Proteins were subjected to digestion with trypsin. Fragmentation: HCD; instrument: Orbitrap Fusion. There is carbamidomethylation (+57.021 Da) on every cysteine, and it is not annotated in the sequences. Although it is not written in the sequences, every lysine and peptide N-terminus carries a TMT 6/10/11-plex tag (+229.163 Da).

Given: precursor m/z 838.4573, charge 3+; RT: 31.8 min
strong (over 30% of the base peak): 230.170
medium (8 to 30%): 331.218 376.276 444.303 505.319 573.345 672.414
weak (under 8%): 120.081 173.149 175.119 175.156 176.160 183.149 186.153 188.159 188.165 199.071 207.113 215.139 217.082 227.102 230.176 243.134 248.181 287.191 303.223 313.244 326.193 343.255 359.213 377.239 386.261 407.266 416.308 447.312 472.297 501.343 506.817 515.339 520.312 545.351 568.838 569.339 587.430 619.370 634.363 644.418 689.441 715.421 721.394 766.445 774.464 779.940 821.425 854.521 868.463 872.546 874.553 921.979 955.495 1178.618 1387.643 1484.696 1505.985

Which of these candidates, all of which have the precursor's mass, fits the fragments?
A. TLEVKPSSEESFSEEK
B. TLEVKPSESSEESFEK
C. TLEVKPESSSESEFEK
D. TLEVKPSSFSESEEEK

A - TLEVKPSSEESFSEEK. Matched fragment ions of the b and y series: 15 for A, 11 for B, 11 for C and 10 for D.

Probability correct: 99%
Assigned peaks: intact tag 230.170; b3 573.345; y1 376.276; b1 331.218; b2 444.303; b4 672.414; y2 505.319; a1 303.223; y4 721.394; y11 1484.696; a3 545.351; y6 955.495; imm(F) 120.081; a2 416.308; b10(2+) 779.940; b5(2+) 515.339; y3 634.363; a4 644.418; b9(2+) 715.421; y5 868.463; y10 1387.643